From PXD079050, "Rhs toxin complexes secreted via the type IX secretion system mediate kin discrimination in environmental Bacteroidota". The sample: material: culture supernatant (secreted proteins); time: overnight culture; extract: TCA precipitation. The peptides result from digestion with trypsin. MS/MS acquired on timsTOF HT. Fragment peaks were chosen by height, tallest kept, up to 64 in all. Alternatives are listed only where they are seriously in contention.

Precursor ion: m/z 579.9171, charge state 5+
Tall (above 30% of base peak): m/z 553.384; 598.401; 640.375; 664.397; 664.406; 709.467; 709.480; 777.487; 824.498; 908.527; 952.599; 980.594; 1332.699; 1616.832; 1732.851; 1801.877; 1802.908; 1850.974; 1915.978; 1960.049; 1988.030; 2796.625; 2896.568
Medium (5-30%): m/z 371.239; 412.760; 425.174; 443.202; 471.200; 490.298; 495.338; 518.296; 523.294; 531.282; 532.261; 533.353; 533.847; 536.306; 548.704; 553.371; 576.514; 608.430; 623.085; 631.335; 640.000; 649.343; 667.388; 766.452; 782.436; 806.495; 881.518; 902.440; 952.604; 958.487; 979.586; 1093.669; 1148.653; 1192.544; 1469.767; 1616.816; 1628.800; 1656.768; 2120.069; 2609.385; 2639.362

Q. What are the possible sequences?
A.
  TIRPLKDGVIADFHASEHMIKEFIK	0.99

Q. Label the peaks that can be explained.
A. 1850.974 = b17, 777.487 = y6, 1802.908 = y15, 952.599 = a9, 1332.699 = y11, 1988.030 = b18, 640.375 = b12^2, 1960.049 = a18, 824.498 = b7, 980.594 = b9, 1915.978 = y16, 1616.832 = y13, 664.406 = y5, 908.527 = y7, 709.467 = b6, 495.338 = internal RPLK, 806.495 = b7-H2O, 518.296 = y4-H2O, 371.239 = b3, 958.487 = y16^2, 1469.767 = y12, 782.436 = b14^2, 443.202 = internal FHAS, 536.306 = y4, 881.518 = b8, 631.335 = y10^2, 412.760 = b7^2, 471.200 = internal ADFH, 523.294 = y8^2, 576.514 = parent-NH3^5, 1093.669 = b10

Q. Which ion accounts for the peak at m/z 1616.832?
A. At m/z 1616.832: y13, corresponding to the last 13 residues (FHASEHMIKEFIK), charge 1+.

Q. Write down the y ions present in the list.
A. y4, y5, y6, y7, y8, y10, y11, y12, y13, y15 and y16.

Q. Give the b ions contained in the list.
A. b3, b6, b7, b8, b9, b10, b12, b14, b17 and b18.

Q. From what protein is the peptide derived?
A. Cell shape-determining protein MreB (mreB, A0A3M7TD22), residues 65 to 89.